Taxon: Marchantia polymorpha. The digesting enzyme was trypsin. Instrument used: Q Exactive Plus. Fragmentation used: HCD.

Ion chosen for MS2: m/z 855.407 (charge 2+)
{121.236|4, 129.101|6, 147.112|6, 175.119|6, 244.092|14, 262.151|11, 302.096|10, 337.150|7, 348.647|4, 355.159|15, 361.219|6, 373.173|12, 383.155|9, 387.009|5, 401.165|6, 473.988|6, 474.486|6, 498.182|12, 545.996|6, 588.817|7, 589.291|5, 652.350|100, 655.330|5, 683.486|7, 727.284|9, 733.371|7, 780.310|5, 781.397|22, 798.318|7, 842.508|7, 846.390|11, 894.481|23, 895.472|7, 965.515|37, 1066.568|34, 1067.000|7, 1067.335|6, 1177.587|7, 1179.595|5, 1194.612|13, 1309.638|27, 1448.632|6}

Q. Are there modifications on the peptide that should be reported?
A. Nope.

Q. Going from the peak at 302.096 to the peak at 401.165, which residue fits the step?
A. Subtraction gives 99.069, which matches the residue mass of valine (V) (99.068).

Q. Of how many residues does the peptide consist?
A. Length: 16 residues.

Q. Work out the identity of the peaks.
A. 175.119: y1, 262.151: y2, 361.219: y3, 652.350: y6, 781.397: y7, 894.481: y8, 965.515: y9, 1066.568: y10, 1194.612: y11, 1309.638: y12, 655.330: y12^2+, 733.371: y14^2+, 302.096: b3, 401.165: b4, 1177.587: y11-17, 588.817: y11-18^2+, 589.291: y11-17^2+, 383.155: b4-18, 498.182: b5-18, 727.284: b7-18, 798.318: b8-18, 373.173: a4, 846.390: prec-18^2+, 244.092: internal DQ

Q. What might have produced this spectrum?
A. EDGVDQTALEPGHVSR, probability 0.99

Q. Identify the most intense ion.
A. The signal at m/z 652.350 corresponds to y6, namely the last 6 residues (PGHVSR), charge 1+.

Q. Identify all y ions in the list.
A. y1, y2, y3, y6, y7, y8, y9, y10, y11, y12 and y14.

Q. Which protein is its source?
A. SLH domain-containing protein (AXG93_942s1050, A0A176WDL6), residues 413 to 428.

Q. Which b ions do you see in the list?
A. b3 and b4.